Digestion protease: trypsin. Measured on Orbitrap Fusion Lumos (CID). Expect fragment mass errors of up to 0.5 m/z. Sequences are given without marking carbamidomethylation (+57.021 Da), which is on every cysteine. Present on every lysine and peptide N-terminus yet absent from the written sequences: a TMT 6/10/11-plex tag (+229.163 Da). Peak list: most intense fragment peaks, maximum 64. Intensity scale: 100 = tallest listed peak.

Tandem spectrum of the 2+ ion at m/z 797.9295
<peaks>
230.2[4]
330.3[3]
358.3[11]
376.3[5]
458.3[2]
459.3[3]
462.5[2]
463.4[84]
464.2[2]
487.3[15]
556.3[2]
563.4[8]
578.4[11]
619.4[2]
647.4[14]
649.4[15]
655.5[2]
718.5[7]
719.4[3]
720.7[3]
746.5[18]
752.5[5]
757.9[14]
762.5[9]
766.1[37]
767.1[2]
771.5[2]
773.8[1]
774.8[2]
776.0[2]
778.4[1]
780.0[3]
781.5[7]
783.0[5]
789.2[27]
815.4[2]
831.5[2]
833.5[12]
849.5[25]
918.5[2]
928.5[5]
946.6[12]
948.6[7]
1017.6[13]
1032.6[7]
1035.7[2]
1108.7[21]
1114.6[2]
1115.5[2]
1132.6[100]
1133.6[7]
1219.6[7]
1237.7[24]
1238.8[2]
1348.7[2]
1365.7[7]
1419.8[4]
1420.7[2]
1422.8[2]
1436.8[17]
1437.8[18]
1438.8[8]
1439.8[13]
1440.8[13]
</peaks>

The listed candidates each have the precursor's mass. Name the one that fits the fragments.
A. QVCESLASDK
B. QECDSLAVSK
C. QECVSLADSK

Final answer: C, QECVSLADSK. Matched b and y ions by option: 13 for A, 15 for B and 19 for C.

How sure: 99%
Peak assignments: a1+ at 330.3, b1+ at 358.3, y1+ at 376.3, a2+ at 459.3, y2+ at 463.4, y2+ isotope at 464.2, b2+ at 487.3, y3+ at 578.4, b3+ at 647.4, y4+ at 649.4, a4+ at 718.5, b4+ at 746.5, y5+ at 762.5, precursor-H2O++ at 789.2, b5-H2O+ at 815.4, y6-H2O+ at 831.5, b5+ at 833.5, y6+ at 849.5, b6-H2O+ at 928.5, b6+ at 946.6, y7+ at 948.6, b7+ at 1017.6, y8+ at 1108.7, b8-H2O+ at 1114.6, b8+ at 1132.6, b8+ isotope at 1133.6, b9+ at 1219.6, y9+ at 1237.7, y9+ isotope at 1238.8